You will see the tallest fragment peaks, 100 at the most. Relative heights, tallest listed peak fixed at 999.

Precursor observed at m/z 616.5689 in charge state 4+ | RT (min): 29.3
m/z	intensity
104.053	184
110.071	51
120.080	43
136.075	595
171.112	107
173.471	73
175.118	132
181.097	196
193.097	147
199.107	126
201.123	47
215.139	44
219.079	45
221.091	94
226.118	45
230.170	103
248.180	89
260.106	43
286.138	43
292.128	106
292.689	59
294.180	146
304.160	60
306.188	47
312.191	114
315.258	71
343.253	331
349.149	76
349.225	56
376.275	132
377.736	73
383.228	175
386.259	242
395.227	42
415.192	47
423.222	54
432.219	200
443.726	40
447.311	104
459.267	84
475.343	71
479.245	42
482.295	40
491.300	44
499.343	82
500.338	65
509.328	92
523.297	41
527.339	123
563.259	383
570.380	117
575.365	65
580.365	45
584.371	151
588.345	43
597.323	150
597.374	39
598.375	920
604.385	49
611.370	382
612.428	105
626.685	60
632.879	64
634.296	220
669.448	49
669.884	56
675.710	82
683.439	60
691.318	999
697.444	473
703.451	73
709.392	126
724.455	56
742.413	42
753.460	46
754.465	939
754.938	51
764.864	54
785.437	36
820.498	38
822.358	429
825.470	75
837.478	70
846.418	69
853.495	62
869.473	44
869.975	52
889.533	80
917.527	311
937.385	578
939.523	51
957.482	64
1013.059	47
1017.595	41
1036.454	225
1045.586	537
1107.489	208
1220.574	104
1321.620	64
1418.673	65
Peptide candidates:
* (tmt)-IPSAVGYQPTLAVDMGAMQER (confidence 99%)
Modifications: a TMT 6/10/11-plex tag on the N-terminus; Elemental formula: C104[13C]4H176N27[15N]O33S2; Calculated mass: 2462.2501 Da; Error: -1.4 ppm; Backbone bonds with an ion: 19 of 20; From protein: ATP synthase subunit beta (CTHT_0006240, G0RYC9); Residues: 317-337; Species: Chaetomium thermophilum; Observed mass: 2462.246 Da; Residues the ladder does not order: P2-S3
Peak annotations: y6 = 691.318; b6 = 754.465; b4 = 598.375; immonium Y = 136.075; y8 = 937.385; b8 = 1045.586; b5 = 697.444; y7 = 822.358; y4 = 563.259; b1 = 343.253; b7 = 917.527; y9 = 1036.454; y5 = 634.296; y10 = 1107.489; y3 = 432.219; int. PT-H2O = 181.097; immonium M = 104.053; int. PTLA = 383.228; int. PTLAVD = 597.323; int. GY-CO = 193.097; int. PTL-H2O = 294.180; y1 = 175.118; int. PT = 199.107; b3 = 527.339; a4 = 570.380; int. PTL = 312.191; int. AV = 171.112; int. YQ = 292.128; y11 = 1220.574; intact tag = 230.170; int. GY = 221.091; b3-H2O = 509.328; a3 = 499.343; a7 = 889.533; int. GYQ = 349.149; a1 = 315.258; y13 = 1418.673; y12 = 1321.620; y2 = 304.160; y14-H2O^2+ = 764.864; a5 = 669.448; y3-NH3 = 415.192; b4-H2O = 580.365; int. QP = 226.118; int. TL = 215.139; int. MQ = 260.106; int. AVD = 286.138; a8 = 1017.595; int. PTLAV = 482.295

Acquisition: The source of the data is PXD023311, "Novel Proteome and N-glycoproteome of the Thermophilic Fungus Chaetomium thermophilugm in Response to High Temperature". Sample origin: Thermochaetoides thermophila. Enzyme: trypsin. Tandem mass spectra were obtained on Q Exactive Plus by means of HCD fragmentation.